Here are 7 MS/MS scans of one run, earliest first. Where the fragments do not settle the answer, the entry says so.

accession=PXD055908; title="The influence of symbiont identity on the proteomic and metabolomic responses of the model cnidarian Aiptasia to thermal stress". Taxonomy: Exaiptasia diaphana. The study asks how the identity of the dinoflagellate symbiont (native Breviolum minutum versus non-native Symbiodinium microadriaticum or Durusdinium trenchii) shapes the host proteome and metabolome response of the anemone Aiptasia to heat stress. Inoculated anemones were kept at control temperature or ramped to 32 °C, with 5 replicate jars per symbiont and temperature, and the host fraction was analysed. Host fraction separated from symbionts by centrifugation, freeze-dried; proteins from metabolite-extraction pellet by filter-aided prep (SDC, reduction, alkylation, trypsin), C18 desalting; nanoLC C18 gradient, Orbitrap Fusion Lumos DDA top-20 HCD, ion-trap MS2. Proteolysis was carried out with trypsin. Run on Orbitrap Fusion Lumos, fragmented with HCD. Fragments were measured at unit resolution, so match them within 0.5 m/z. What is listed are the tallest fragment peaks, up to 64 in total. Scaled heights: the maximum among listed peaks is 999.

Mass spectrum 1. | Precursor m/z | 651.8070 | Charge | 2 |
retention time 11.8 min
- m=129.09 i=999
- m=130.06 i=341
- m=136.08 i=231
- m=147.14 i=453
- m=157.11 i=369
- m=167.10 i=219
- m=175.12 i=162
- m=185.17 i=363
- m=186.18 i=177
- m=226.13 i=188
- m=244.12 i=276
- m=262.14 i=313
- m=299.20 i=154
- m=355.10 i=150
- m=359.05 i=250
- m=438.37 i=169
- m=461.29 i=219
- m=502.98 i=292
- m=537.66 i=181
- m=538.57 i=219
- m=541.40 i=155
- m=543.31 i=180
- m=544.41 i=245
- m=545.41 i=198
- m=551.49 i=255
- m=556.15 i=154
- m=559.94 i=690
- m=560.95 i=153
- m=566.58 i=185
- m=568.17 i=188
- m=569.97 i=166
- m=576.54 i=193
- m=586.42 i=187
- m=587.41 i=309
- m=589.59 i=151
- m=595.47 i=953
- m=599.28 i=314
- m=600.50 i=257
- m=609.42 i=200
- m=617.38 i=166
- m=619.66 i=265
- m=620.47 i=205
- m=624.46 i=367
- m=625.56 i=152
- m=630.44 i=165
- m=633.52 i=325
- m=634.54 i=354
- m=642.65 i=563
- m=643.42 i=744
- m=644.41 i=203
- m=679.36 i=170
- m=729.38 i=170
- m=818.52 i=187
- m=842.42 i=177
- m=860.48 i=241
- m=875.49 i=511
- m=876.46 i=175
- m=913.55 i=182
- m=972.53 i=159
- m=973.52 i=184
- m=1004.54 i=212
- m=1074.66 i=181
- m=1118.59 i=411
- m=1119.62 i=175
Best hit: LANEGH[Carbamidomethyl]YAQDK
Confidence in the match: medium
Assigned peaks:
m/z 129.09: y1-H2O
m/z 136.08: immonium Y
m/z 147.14: y1
m/z 157.11: a2
m/z 167.10: b2-H2O
m/z 185.17: b2
m/z 262.14: y2
m/z 299.20: b3
m/z 438.37: y7++
m/z 461.29: y4
m/z 502.98: y8++
m/z 559.94: y9++
m/z 595.47: y10++
m/z 624.46: y5
m/z 625.56: y5 isotope
m/z 642.65: p-H2O++
m/z 679.36: b6
m/z 818.52: y6
m/z 842.42: b7
m/z 875.49: y7
m/z 876.46: y7 isotope
m/z 913.55: b8
m/z 1004.54: y8
m/z 1118.59: y9
m/z 1119.62: y9 isotope

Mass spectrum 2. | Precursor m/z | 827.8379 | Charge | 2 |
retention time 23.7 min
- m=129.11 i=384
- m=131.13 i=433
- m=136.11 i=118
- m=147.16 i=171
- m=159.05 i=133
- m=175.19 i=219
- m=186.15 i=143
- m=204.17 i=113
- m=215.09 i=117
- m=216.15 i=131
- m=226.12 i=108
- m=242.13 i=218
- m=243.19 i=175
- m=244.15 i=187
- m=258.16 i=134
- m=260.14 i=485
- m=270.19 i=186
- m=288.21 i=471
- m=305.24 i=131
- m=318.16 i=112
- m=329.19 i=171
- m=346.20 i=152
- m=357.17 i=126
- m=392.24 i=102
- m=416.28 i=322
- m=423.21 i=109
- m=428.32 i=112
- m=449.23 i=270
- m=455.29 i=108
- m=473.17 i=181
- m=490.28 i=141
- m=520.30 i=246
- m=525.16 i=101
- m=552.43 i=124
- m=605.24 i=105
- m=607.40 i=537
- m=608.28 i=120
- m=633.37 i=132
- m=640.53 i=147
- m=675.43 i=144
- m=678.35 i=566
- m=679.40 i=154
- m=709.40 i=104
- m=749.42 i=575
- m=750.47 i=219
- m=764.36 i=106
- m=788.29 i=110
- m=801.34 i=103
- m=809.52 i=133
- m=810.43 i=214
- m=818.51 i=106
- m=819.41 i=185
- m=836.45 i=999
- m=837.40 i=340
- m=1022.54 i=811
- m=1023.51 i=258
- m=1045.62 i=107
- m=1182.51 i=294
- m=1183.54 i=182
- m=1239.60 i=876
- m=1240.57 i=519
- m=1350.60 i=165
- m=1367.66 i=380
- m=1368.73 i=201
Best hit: [Carbamidomethyl]-TEQGC[Carbamidomethyl]WSAASAGGC[Carbamidomethyl]R
Confidence in the match: medium
Assigned peaks:
m/z 131.13: a1
m/z 175.19: y1
m/z 260.14: a2
m/z 270.19: b2-H2O
m/z 288.21: b2
m/z 318.16: y2-NH3
m/z 392.24: y3
m/z 416.28: b3
m/z 449.23: y4
m/z 455.29: b4-H2O
m/z 473.17: b4
m/z 520.30: y5
m/z 605.24: a5
m/z 607.40: y6
m/z 608.28: y6 isotope
m/z 633.37: b5
m/z 678.35: y7
m/z 679.40: y7 isotope
m/z 749.42: y8
m/z 750.47: y8 isotope
m/z 801.34: b6-H2O
m/z 819.41: b6
m/z 836.45: y9
m/z 837.40: y9 isotope
m/z 1022.54: y10
m/z 1023.51: y10 isotope
m/z 1182.51: y11
m/z 1183.54: y11 isotope
m/z 1239.60: y12
m/z 1240.57: y12 isotope
m/z 1350.60: y13-NH3
m/z 1367.66: y13
m/z 1368.73: y13 isotope

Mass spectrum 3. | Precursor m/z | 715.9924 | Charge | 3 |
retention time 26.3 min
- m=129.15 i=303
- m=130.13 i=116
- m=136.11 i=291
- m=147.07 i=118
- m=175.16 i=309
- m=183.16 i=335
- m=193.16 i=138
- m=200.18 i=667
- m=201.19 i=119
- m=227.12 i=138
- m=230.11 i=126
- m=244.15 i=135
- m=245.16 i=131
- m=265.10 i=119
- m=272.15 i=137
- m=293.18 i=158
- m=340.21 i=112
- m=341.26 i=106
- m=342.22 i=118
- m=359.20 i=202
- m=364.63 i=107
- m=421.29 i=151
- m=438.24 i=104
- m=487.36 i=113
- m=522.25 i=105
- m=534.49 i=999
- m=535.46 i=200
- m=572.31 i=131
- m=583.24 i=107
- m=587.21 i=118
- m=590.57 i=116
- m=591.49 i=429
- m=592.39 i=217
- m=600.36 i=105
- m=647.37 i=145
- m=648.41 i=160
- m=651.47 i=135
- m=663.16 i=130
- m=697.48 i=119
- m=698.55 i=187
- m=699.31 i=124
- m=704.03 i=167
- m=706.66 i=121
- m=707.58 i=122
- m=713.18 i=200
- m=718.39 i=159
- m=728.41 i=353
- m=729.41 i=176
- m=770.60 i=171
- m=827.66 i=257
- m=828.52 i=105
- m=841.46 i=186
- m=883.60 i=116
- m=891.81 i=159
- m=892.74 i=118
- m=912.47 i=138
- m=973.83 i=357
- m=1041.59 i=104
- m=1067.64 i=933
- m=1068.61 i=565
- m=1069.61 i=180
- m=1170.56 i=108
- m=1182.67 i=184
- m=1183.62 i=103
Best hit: AQYENDELDPELHGAC[Carbamidomethyl]KR as its M+1 isotope
Confidence in the match: high
Bonds covered: 11 of 17
From protein: Golgi apparatus protein 1 (A0A913YS66)
Assigned peaks:
m/z 136.11: immonium Y
m/z 175.16: y1
m/z 183.16: b2-NH3
m/z 200.18: b2
m/z 421.29: y7++
m/z 534.49: y9++ or y4
m/z 591.49: y5
m/z 592.39: y5 isotope
m/z 648.41: y11++
m/z 704.03: y12-H2O++
m/z 713.18: y12++
m/z 728.41: y6
m/z 729.41: y6 isotope
m/z 770.60: y13++
m/z 827.66: y14++
m/z 841.46: y7
m/z 973.83: y16++
m/z 1067.64: y9
m/z 1068.61: y9 isotope
m/z 1182.67: y10
m/z 1183.62: y10 isotope

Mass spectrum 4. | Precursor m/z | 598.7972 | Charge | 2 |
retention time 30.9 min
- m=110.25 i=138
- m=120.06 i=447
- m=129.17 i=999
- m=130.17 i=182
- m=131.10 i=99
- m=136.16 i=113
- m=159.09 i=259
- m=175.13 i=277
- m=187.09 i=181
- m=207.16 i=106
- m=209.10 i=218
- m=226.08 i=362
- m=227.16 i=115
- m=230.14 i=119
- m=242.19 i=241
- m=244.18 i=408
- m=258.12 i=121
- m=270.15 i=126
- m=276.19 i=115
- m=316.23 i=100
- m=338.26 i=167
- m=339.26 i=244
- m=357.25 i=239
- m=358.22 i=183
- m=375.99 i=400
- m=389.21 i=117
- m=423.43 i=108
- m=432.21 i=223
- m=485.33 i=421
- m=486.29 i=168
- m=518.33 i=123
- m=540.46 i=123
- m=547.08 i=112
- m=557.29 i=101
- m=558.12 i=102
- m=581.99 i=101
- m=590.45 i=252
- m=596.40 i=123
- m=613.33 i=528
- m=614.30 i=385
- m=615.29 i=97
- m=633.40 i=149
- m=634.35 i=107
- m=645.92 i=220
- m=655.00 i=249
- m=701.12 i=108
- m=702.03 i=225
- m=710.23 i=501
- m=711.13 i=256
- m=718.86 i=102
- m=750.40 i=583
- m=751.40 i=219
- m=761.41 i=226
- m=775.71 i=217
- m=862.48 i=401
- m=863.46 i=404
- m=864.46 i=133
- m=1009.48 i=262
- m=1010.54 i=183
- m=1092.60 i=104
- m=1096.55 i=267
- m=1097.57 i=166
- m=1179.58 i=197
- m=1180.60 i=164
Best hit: VSFTQDEIEK as its M+1 isotope
Confidence in the match: high
Bonds covered: 8 of 9
From protein: Malate dehydrogenase (A0A913X2K8)
Assigned peaks:
m/z 120.06: immonium F
m/z 129.17: y1-H2O
m/z 159.09: a2
m/z 187.09: b2
m/z 258.12: y2-H2O
m/z 276.19: y2
m/z 316.23: b3-H2O
m/z 389.21: y3
m/z 518.33: y4
m/z 633.40: y5
m/z 761.41: y6
m/z 862.48: y7
m/z 1009.48: y8
m/z 1010.54: y8 isotope
m/z 1096.55: y9
m/z 1097.57: y9 isotope

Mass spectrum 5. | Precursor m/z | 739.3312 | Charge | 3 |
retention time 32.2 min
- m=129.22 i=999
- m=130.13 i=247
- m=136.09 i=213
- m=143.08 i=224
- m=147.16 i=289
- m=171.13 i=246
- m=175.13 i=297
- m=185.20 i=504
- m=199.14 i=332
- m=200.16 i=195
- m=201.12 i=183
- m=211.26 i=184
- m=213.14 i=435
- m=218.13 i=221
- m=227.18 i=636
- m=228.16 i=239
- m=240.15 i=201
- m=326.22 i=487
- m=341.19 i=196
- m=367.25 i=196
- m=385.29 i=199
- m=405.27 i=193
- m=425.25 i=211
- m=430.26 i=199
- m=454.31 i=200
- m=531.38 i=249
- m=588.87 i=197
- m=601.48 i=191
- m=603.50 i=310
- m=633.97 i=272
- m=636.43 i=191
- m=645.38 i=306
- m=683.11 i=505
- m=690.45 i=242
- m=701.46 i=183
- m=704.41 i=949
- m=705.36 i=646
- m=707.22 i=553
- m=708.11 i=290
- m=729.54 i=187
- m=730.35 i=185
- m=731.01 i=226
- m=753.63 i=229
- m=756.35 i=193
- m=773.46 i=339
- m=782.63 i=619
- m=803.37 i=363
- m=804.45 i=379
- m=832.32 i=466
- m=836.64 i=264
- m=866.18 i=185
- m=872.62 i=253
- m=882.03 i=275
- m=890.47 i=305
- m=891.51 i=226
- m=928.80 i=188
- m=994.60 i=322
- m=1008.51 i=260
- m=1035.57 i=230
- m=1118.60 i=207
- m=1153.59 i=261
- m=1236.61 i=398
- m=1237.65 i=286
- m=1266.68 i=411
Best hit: INPEVVSGC[Carbamidomethyl]EDEIQNHC[Carbamidomethyl]SK as its M+1 isotope
Confidence in the match: fairly high
Bonds covered: 8 of 18
From protein: Golgi apparatus protein 1 (A0A913YS66)
Assigned peaks:
m/z 129.22: y1-H2O
m/z 147.16: y1
m/z 211.26: b2-NH3
m/z 454.31: b4
m/z 531.38: y4
m/z 645.38: y5
m/z 701.46: y11-H2O++ or y18+++
m/z 756.35: y6-NH3
m/z 773.46: y6
m/z 782.63: y13++
m/z 832.32: y14++
m/z 872.62: y15-H2O++
m/z 994.60: y17++

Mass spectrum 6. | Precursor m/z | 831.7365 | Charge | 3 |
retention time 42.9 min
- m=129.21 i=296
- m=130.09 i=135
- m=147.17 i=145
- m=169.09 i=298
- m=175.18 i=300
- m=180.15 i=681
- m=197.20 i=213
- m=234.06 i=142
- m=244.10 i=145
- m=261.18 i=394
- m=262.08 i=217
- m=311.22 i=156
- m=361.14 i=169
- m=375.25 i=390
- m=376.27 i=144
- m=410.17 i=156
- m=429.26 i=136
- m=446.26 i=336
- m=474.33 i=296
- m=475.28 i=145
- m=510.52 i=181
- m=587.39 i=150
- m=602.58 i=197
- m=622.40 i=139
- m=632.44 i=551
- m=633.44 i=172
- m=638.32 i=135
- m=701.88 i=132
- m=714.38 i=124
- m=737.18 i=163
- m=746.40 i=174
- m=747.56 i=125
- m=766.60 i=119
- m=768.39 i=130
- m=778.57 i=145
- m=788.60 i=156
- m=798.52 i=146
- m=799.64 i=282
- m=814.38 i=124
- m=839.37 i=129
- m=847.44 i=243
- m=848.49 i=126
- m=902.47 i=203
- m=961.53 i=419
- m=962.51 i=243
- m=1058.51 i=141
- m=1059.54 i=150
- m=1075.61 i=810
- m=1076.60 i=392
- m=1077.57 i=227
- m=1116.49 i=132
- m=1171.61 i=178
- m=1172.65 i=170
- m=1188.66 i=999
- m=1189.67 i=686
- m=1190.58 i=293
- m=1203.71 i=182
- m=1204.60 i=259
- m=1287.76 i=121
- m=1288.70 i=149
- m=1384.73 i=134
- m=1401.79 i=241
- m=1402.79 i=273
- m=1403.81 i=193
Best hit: VPATGTYSIEAAGASGGYDKFSGASK as its M+1 isotope
Confidence in the match: fairly high
Bonds covered: 9 of 25
From protein: Uncharacterized protein (A0A913X2H0)
Assigned peaks:
m/z 147.17: y1
m/z 169.09: a2
m/z 197.20: b2
m/z 234.06: y2
m/z 602.58: y12++
m/z 701.88: y15++
m/z 798.52: y25+++
m/z 839.37: y8
m/z 1059.54: y10
m/z 1116.49: y11
m/z 1203.71: y12
m/z 1402.79: y15
m/z 1403.81: y15 isotope

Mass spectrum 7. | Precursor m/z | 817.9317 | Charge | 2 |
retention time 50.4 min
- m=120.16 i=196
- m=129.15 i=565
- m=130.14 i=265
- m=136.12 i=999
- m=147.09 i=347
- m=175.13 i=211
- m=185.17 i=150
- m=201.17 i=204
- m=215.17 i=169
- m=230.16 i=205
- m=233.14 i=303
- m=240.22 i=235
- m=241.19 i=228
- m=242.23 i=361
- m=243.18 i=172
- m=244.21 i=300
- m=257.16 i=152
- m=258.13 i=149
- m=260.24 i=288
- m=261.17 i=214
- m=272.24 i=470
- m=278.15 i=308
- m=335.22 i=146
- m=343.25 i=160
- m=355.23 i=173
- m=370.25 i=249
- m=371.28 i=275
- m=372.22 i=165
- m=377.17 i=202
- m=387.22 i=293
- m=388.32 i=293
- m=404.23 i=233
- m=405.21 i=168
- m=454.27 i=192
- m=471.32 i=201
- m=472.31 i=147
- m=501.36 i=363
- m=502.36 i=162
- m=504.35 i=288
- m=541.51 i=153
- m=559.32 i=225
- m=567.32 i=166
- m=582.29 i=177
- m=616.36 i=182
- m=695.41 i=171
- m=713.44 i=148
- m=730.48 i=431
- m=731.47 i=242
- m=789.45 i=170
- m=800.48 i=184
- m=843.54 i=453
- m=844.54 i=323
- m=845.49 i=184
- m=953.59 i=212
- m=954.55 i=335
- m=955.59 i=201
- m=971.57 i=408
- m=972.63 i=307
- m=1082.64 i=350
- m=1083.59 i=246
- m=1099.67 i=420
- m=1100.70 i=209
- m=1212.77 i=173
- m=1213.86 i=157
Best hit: YNGSLQQLNDLQIK as its M+1 isotope
Confidence in the match: high
Bonds covered: 12 of 13
From protein: C2H2-type domain-containing protein (A0A913WR27)
Assigned peaks:
m/z 129.15: y1-H2O
m/z 147.09: y1
m/z 242.23: y2-H2O
m/z 260.24: y2
m/z 278.15: b2
m/z 335.22: b3
m/z 370.25: y3-H2O
m/z 371.28: y3-NH3
m/z 388.32: y3
m/z 404.23: b4-H2O
m/z 501.36: y4
m/z 502.36: y4 isotope
m/z 616.36: y5
m/z 713.44: y6-NH3
m/z 730.48: y6
m/z 731.47: y6 isotope
m/z 843.54: y7
m/z 953.59: y8-H2O
m/z 954.55: y8-NH3
m/z 955.59: y8-NH3 isotope
m/z 971.57: y8
m/z 972.63: y8 isotope
m/z 1082.64: y9-NH3
m/z 1083.59: y9-NH3 isotope
m/z 1099.67: y9
m/z 1100.70: y9 isotope
m/z 1212.77: y10
m/z 1213.86: y10 isotope